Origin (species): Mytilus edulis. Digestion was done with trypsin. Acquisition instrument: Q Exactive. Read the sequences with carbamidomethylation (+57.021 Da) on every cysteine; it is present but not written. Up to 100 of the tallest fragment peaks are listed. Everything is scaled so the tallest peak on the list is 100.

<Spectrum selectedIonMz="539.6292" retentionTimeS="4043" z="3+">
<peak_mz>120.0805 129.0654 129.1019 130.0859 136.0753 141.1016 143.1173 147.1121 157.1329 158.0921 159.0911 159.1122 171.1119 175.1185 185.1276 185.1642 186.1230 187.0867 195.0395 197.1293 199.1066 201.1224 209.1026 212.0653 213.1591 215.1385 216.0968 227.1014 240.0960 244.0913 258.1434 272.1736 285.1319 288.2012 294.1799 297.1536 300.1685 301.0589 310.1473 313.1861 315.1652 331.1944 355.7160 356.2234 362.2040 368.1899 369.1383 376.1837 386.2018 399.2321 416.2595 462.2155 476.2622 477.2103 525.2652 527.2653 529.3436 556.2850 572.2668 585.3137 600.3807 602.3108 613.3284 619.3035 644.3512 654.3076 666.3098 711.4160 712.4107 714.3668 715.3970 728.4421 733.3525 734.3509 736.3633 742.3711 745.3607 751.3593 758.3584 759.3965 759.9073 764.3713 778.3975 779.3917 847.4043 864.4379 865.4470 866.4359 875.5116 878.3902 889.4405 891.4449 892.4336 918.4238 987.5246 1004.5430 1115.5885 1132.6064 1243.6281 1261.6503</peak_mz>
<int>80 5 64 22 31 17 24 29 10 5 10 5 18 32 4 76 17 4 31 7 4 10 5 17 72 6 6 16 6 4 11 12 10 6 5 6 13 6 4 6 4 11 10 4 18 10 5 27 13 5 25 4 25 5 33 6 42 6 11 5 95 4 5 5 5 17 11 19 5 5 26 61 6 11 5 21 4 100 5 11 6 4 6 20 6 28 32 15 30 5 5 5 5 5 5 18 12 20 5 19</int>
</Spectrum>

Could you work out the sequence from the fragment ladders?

The uncharged mass of the precursor at m/z 539.6292 (3+) is 1615.866 Da.

In the y series, reading runs from the C-terminus and begins at water plus a proton (19.018):
y1 175.1185: +156.1007 = R
y2 288.2012: +113.0827 = L/I
y3 416.2595: +128.0583 = Q
y4 529.3436: +113.0841 = L/I
y5 600.3807: +71.0371 = A
y6 728.4421: +128.0614 = Q
y7 875.5116: +147.0695 = F
y8 1004.5430: +129.0314 = E
y9 1132.6064: +128.0634 = Q
y10 1261.6503: +129.0439 = E
Last y ion to MH+: 355.22 = a stretch that the mass alone does not identify

b ladder as read from the N-terminus, with a proton (1.007) as the base:
b2 171.1119: +170.1046 = a gap, perhaps A + V, or G + L/I
b4 356.2234: +185.1115 = a gap, perhaps G + K
b6 613.3284: +257.1050 = a gap, perhaps A + W, or E + Q
b7 742.3711: +129.0427 = E
b8 889.4405: +147.0694 = F

These steps get as far as [gap 170.1046][gap 185.1115]EQEFQALQLR, leaving the gaps open. L = Leu or Ile.

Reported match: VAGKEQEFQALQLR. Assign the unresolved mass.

- VA: calculated 170.106, observed 170.1046
- GK: calculated 185.116, observed 185.1115
Calculated mass 1615.868 Da; observed 1615.866 Da.

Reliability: very strong
Matched peaks:
120.0805	Imm-F
143.1173	a2
158.0921	y1-NH3
171.1119	b2
175.1185	y1
288.2012	y2
297.1536	int. GKE-H2O
313.1861	int. QAL
315.1652	int. GKE
356.2234	b4
368.1899	int. KEQ-H2O
386.2018	int. KEQ
399.2321	y3-NH3
416.2595	y3
529.3436	y4
600.3807	y5
613.3284	b6
711.4160	y6-NH3
728.4421	y6
742.3711	b7
759.3965	y13 2+
875.5116	y7
889.4405	b8
987.5246	y8-NH3
1004.5430	y8
1115.5885	y9-NH3
1132.6064	y9
1243.6281	y10-H2O
1261.6503	y10